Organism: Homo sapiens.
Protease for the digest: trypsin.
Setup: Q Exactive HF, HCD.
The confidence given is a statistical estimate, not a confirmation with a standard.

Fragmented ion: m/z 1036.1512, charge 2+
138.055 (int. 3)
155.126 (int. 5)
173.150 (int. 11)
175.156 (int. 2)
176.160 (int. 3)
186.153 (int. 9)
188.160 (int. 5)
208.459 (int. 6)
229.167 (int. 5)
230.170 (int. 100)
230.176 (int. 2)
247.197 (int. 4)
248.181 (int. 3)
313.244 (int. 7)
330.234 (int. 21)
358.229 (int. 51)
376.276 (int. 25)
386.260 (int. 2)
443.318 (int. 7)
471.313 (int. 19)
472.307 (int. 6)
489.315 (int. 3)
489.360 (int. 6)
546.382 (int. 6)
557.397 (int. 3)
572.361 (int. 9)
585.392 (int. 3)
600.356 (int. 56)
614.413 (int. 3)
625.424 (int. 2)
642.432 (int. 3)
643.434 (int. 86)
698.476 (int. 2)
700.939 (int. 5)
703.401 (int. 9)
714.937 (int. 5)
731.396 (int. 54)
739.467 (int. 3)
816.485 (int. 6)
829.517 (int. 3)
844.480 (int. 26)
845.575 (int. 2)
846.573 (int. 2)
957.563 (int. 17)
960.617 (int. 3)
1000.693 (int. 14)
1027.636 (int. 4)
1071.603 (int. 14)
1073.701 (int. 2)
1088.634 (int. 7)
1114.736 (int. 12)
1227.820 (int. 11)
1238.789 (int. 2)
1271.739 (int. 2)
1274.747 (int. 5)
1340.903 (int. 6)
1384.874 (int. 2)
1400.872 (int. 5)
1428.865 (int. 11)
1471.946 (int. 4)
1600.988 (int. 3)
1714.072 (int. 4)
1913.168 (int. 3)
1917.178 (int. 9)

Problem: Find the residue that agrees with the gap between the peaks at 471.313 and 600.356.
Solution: Here the gap is 129.043, a match for glutamate (E) with its residue mass of 129.043.

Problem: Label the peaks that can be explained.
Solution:
y1 +K(+229.16)	376.276
y2 +L	489.360
y3 +G	546.382
y4 +P	643.434
y5 +K(+229.16)	1000.693
y6 +N	1114.736
y7 +L	1227.820
y7++	614.413
y8 +I	1340.903
y9 +M	1471.946
y10 +E	1600.988
y11 +L	1714.072
b1 +(+229.16)-Q	358.229
b2 +L	471.313
b3 +E	600.356
b4 +M	731.396
b5 +I	844.480
b6 +L	957.563
b7 +N	1071.603
b8 +K(+229.16)	1428.865
b8++	714.937
y4-H2O	625.424
a1	330.234
a2	443.318
a3	572.361
a4	703.401
a5	816.485
a8	1400.872
prec-NH3++	1027.636
internal NK(+229.16)	472.307
internal LNK(+229.16)	585.392
internal ILNK(+229.16)	698.476
cleaved tag	230.170

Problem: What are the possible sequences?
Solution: {"(+229.16)-QLEMILNK(+229.16)PGLK(+229.16)": "99%"}